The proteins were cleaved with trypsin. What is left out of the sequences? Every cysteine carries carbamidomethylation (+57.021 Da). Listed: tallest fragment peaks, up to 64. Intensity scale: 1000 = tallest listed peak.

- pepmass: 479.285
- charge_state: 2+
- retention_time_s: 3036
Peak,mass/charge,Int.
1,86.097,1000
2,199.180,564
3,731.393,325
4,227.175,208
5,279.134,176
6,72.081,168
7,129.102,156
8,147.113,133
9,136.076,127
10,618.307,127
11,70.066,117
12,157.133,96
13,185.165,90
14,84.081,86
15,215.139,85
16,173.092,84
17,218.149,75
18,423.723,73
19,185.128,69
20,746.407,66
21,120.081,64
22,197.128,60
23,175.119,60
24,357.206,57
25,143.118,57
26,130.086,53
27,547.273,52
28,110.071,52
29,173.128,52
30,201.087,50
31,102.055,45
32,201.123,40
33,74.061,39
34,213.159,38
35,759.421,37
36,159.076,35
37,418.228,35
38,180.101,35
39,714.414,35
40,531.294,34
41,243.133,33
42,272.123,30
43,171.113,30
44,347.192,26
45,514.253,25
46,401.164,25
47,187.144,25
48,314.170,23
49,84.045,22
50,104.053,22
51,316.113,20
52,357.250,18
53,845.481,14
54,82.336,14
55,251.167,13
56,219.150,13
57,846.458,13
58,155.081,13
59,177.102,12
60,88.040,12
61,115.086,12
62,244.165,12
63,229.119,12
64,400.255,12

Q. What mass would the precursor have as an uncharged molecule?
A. Mass (neutral) 956.555 Da, computed as (m/z − 1.00728) × 2.

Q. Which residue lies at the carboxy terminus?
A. K = lysine.

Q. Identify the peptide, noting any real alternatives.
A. LILAEAEAK
How sure: confident, 99%

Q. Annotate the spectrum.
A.
E-H2O immonium 84.045
K-NH3 immonium 84.081
L/I immonium 86.097
E immonium 102.055
y1-H2O 129.102
y1-NH3 130.086
y1 147.113
int. LA-CO 157.133
int. AE-CO 173.092
int. LA 185.128
a2 199.180
int. AE 201.087
y2-NH3 201.123
y2 218.149
b2 227.175
int. AEA 272.123
int. LAE 314.170
y3 347.192
int. AEAE 401.164
y4 418.228
y5 547.273
y6 618.307
y7 731.393